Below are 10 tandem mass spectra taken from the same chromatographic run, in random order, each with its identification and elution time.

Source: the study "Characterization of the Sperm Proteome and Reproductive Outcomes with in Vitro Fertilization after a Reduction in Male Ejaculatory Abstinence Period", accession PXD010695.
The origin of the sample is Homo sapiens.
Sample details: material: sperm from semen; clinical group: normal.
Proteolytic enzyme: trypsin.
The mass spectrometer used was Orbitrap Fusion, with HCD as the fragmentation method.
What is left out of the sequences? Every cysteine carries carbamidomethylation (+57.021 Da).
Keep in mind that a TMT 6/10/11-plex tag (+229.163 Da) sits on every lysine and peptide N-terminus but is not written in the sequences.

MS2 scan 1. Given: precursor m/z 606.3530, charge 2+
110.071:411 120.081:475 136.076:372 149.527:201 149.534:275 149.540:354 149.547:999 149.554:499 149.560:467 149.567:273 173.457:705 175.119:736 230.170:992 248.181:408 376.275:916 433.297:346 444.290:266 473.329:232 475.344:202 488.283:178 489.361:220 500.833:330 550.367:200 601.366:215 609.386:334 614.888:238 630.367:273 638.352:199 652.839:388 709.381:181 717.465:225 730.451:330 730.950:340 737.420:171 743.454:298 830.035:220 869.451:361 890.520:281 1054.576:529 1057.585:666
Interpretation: IGETIFFR (very strong, 99%)
Fragment ions: cleaved tag at 230.170 | y1+ at 175.119 | F immonium at 120.081 | y7+ at 869.451 | b5+ at 743.454 | b6+ at 890.520 | b4+ at 630.367
Recorded at 37.4 min

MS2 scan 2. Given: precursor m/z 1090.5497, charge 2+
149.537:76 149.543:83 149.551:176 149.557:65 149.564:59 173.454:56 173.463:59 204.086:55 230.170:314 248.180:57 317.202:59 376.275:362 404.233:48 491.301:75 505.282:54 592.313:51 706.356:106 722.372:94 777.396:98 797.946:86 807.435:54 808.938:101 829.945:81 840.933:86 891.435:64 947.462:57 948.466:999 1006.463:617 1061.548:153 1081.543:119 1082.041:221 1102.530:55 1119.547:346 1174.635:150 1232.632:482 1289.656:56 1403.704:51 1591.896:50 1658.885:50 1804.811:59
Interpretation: SSTSNANDIIPECADK (very strong, 99%)
Fragment ions: y6+ at 948.466 | b8+ at 1006.463 | b10+ at 1232.632 | y1+ at 376.275 | b9+ at 1119.547 | cleaved tag at 230.170 | precursor-NH3++ at 1082.041 | y7+ at 1061.548 | y8+ at 1174.635 | precursor-H2O++ at 1081.543 | b5+ at 706.356 | b6+ at 777.396 | y4+ at 722.372 | y2+ at 491.301 | b7+ at 891.435 | b15+ at 1804.811 | b1+ at 317.202 | y9+ at 1289.656 | b9-NH3+ at 1102.530 | b3+ at 505.282 | b4+ at 592.313 | y10+ at 1403.704 | b2+ at 404.233
Recorded at 21.0 min

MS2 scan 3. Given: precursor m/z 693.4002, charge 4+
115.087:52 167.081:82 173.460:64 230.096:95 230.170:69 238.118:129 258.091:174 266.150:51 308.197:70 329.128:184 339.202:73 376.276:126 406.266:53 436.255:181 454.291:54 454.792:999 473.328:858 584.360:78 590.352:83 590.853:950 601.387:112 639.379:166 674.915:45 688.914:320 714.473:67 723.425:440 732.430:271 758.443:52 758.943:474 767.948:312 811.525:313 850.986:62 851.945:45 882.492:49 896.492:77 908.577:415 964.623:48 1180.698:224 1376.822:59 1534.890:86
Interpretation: KTYITDPVSAPCAPPLQPK (very strong, 99%)
Fragment ions: y6++ at 454.792 | b6++ at 590.853 | y2+ at 473.328 | b10-H2O++ at 758.943 | b9-H2O++ at 723.425 | y6+ at 908.577 | b8++ at 688.914 | y5+ at 811.525 | b10++ at 767.948 | b9++ at 732.430 | b6+ at 1180.698 | internal APC at 329.128 | internal PPLQ at 436.255 | internal PC at 258.091 | b7++ at 639.379 | y1+ at 376.276 | y3+ at 601.387 | internal PC-CO at 230.096 | b10+ at 1534.890 | y3-NH3+ at 584.360 | b12++ at 896.492 | internal PLQ at 339.202 | internal PPL at 308.197 | cleaved tag at 230.170 | y4+ at 714.473 | b8+ at 1376.822 | y5++ at 406.266 | internal APP at 266.150 | b4+ at 964.623
Recorded at 24.0 min

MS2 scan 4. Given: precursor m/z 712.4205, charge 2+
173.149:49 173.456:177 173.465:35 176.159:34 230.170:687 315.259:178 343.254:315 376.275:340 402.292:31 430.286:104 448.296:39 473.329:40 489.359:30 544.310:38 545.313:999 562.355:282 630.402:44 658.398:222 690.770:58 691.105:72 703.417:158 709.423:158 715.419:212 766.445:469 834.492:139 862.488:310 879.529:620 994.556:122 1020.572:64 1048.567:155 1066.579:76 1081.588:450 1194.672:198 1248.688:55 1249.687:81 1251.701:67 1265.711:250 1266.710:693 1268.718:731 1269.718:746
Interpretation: LSDIGFWK (very strong, 99%)
Fragment ions: b3+ at 545.313 | cleaved tag at 230.170 | y5+ at 879.529 | y4+ at 766.445 | y7+ at 1081.588 | y1+ at 376.275 | b1+ at 343.254 | b6+ at 862.488 | y2+ at 562.355 | b4+ at 658.398 | b5+ at 715.419 | a1+ at 315.259 | y3+ at 709.423 | precursor-H2O++ at 703.417 | b7+ at 1048.567 | a6+ at 834.492 | y6+ at 994.556 | b2+ at 430.286 | a7+ at 1020.572 | a4+ at 630.402 | a2+ at 402.292
Recorded at 32.6 min

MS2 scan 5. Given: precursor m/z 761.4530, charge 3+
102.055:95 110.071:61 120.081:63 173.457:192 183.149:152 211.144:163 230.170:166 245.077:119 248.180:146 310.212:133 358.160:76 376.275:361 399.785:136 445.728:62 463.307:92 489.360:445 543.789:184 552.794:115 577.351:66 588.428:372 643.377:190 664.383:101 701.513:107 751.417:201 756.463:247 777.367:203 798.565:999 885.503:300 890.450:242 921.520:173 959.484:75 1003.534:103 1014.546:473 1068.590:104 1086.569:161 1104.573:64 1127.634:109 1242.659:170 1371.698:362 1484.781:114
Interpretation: LWNIEEIDEIPLVIK (very strong, 99%)
Fragment ions: y5+ at 798.565 | b6+ at 1014.546 | y2+ at 489.360 | y3+ at 588.428 | b9+ at 1371.698 | y1+ at 376.275 | b5+ at 885.503 | b4+ at 756.463 | b3+ at 643.377 | b8+ at 1242.659 | cleaved tag at 230.170 | internal IP at 211.144 | internal IP-CO at 183.149 | y5++ at 399.785 | internal PLV at 310.212 | internal DE at 245.077 | b10+ at 1484.781 | b7+ at 1127.634 | y4+ at 701.513 | E immonium at 102.055 | internal EID at 358.160
Recorded at 37.1 min

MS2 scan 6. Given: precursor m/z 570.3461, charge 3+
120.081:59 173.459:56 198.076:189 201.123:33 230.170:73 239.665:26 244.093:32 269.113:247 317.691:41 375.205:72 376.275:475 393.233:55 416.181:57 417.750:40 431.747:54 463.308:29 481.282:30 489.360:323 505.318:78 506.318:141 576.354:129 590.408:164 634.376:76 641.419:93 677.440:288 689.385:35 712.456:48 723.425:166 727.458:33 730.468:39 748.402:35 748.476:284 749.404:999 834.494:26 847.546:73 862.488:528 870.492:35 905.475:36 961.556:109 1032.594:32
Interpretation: YIQDIVASTLK (very strong, 99%)
Fragment ions: b4+ at 749.404 | b5+ at 862.488 | y1+ at 376.275 | y2+ at 489.360 | y4+ at 677.440 | y5+ at 748.476 | y3+ at 590.408 | b2+ at 506.318 | b6+ at 961.556 | b3+ at 634.376 | y6+ at 847.546 | cleaved tag at 230.170 | b1+ at 393.233 | y5-H2O+ at 730.468 | internal QD at 244.093 | b7+ at 1032.594 | a5+ at 834.494
Recorded at 34.0 min

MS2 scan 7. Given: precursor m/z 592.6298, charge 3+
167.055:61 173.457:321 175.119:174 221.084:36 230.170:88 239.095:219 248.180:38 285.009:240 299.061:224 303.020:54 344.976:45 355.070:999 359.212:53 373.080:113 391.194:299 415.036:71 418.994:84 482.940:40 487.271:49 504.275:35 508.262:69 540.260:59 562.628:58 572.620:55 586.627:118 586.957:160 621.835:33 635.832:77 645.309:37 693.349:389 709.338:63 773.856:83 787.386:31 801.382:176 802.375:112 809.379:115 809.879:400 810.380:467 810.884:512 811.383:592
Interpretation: EQHCKEDSER (very strong, 99%)
Fragment ions: b7++ at 693.349 | y3+ at 391.194 | b9++ at 801.382 | y1+ at 175.119 | precursor-NH3+++ at 586.957 | precursor-H2O+++ at 586.627 | cleaved tag at 230.170 | b6++ at 635.832 | y9++ at 709.338 | b1+ at 359.212 | b2+ at 487.271 | y8++ at 645.309
Recorded at 6.7 min

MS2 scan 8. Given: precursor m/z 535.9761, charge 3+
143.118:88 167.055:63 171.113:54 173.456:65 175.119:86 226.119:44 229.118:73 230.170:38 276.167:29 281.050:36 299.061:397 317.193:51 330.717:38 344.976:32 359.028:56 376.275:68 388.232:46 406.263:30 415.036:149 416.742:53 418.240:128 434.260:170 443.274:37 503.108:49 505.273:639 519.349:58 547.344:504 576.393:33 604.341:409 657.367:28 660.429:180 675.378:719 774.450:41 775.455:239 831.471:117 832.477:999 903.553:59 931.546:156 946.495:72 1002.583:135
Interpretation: GFILDGVAVSTAAR (very strong, 99%)
Fragment ions: b6+ at 832.477 | y7+ at 675.378 | y5+ at 505.273 | b3+ at 547.344 | y6+ at 604.341 | b5+ at 775.455 | b4+ at 660.429 | b2+ at 434.260 | b7+ at 931.546 | b8+ at 1002.583 | y4+ at 418.240 | y9+ at 831.471 | internal VA-CO at 143.118 | y1+ at 175.119 | internal LD at 229.118 | y10+ at 946.495 | a7+ at 903.553 | a3+ at 519.349 | internal VA at 171.113 | y3+ at 317.193 | y8+ at 774.450 | cleaved tag at 230.170 | a2+ at 406.263 | y7-H2O+ at 657.367
Recorded at 29.3 min

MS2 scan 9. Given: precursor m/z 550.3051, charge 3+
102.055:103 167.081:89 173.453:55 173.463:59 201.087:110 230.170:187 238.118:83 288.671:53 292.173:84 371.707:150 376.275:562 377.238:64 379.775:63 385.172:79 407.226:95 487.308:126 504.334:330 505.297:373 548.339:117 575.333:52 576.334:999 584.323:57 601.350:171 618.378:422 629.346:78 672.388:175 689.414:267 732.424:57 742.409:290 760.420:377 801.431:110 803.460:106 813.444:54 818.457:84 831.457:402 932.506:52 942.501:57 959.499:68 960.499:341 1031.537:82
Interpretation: FQAPSAEANQK (very strong, 99%)
Fragment ions: b3+ at 576.334 | y1+ at 376.275 | y3+ at 618.378 | b6+ at 831.457 | b5+ at 760.420 | b2+ at 505.297 | b7+ at 960.499 | y2+ at 504.334 | b5-H2O+ at 742.409 | y4+ at 689.414 | cleaved tag at 230.170 | y4-NH3+ at 672.388 | y3-NH3+ at 601.350 | y2-NH3+ at 487.308 | a3+ at 548.339 | y5-NH3+ at 801.431 | internal AE at 201.087 | a6+ at 803.460 | E immonium at 102.055 | y5+ at 818.457 | b8+ at 1031.537 | internal PSAE at 385.172 | y7-NH3+ at 959.499 | b1+ at 377.238 | a5+ at 732.424 | b6-H2O+ at 813.444 | a7+ at 932.506
Recorded at 18.8 min

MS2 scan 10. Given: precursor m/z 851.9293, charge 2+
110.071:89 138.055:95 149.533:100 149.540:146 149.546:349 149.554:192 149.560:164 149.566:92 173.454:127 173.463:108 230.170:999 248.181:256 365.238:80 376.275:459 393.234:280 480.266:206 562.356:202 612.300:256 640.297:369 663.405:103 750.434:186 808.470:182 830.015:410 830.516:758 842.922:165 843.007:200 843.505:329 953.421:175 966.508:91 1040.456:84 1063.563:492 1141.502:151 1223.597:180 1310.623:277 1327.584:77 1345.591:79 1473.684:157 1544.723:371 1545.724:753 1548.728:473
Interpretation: YSCPSESTWK (very strong, 99%)
Fragment ions: cleaved tag at 230.170 | y7+ at 1063.563 | y1+ at 376.275 | b3+ at 640.297 | b1+ at 393.234 | y9+ at 1310.623 | y8++ at 612.300 | b2+ at 480.266 | y2+ at 562.356 | y4+ at 750.434 | y8+ at 1223.597 | b6+ at 953.421 | precursor-H2O++ at 842.922 | b8+ at 1141.502 | y3+ at 663.405 | y6+ at 966.508 | b7+ at 1040.456 | a1+ at 365.238 | b9+ at 1327.584
Recorded at 21.4 min